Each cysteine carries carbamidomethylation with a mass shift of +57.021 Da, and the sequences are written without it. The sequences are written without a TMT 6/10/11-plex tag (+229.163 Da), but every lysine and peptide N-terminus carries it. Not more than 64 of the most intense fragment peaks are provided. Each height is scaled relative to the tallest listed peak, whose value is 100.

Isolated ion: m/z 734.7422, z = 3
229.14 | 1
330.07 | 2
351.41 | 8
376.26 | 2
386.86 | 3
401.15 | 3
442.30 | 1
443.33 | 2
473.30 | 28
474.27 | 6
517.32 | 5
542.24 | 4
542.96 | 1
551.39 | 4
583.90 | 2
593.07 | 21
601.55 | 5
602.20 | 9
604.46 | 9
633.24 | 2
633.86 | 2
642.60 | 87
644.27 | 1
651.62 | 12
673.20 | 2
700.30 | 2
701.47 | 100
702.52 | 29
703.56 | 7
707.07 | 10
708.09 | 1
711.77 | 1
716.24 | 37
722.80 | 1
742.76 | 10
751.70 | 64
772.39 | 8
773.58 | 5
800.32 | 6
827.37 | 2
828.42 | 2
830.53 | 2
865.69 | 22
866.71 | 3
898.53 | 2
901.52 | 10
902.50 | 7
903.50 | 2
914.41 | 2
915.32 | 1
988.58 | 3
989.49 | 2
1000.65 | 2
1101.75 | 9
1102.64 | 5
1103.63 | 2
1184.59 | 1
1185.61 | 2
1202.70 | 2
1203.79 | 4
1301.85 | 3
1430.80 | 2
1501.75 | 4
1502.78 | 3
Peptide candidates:
1. SSLSPEGTLTVEAPMPK | 99%
Theoretical neutral mass: 2201.2019 Da; Error: +1.3 ppm; Backbone bonds with an ion: 7 of 16; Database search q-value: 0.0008; Protein match: Heat shock protein beta-1 (HSPB1, P04792); Protein positions: 155-171; Observed mass: 2201.205 Da; Specificity: one end was not made by the enzyme
Explained peaks:
229.14 | 1 <unknown>
330.07 | 2 <unknown>
351.41 | 8 <unknown>
376.26 | 2 <unknown>
386.86 | 3 <y5 2+>
401.15 | 3 <unknown>
442.30 | 1 <unknown>
443.33 | 2 <unknown>
473.30 | 28 <y2>
474.27 | 6 <y2 isotope>
517.32 | 5 <b3>
542.24 | 4 <unknown>
542.96 | 1 <unknown>
551.39 | 4 <unknown>
583.90 | 2 <unknown>
593.07 | 21 <b10-H2O 2+>
601.55 | 5 <unknown>
602.20 | 9 <b10 2+>
604.46 | 9 <y3 or b4>
633.24 | 2 <unknown>
633.86 | 2 <unknown>
642.60 | 87 <b11-H2O 2+>
644.27 | 1 <unknown>
651.62 | 12 <b11 2+>
673.20 | 2 <unknown>
700.30 | 2 <unknown>
701.47 | 100 <y4 or b5>
702.52 | 29 <unknown>
703.56 | 7 <unknown>
707.07 | 10 <b12-H2O 2+>
708.09 | 1 <unknown>
711.77 | 1 <unknown>
716.24 | 37 <b12 2+>
722.80 | 1 <unknown>
742.76 | 10 <b13-H2O 2+ or y12-H2O 2+>
751.70 | 64 <y12 2+ or b13 2+>
772.39 | 8 <y5>
773.58 | 5 <y5 isotope>
800.32 | 6 <unknown>
827.37 | 2 <unknown>
828.42 | 2 <unknown>
830.53 | 2 <b6>
865.69 | 22 <b15 2+>
866.71 | 3 <unknown>
898.53 | 2 <unknown>
901.52 | 10 <y6>
902.50 | 7 <y6 isotope>
903.50 | 2 <unknown>
914.41 | 2 <unknown>
915.32 | 1 <unknown>
988.58 | 3 <b8>
989.49 | 2 <b8 isotope>
1000.65 | 2 <unknown>
1101.75 | 9 <y8 or b9>
1102.64 | 5 <unknown>
1103.63 | 2 <unknown>
1184.59 | 1 <unknown>
1185.61 | 2 <unknown>
1202.70 | 2 <b10>
1203.79 | 4 <unknown>
1301.85 | 3 <b11>
1430.80 | 2 <b12>
1501.75 | 4 <unknown>
1502.78 | 3 <unknown>

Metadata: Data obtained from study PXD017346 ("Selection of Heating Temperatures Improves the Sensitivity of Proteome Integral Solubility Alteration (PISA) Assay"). The sample analysed here came from Homo sapiens. Experimental condition: material: cell line lysate. The peptides result from digestion with trypsin. The measurements used Orbitrap Fusion as the mass spectrometer and CID for fragmentation. Low-resolution MS/MS; allow 0.5 m/z on fragment masses.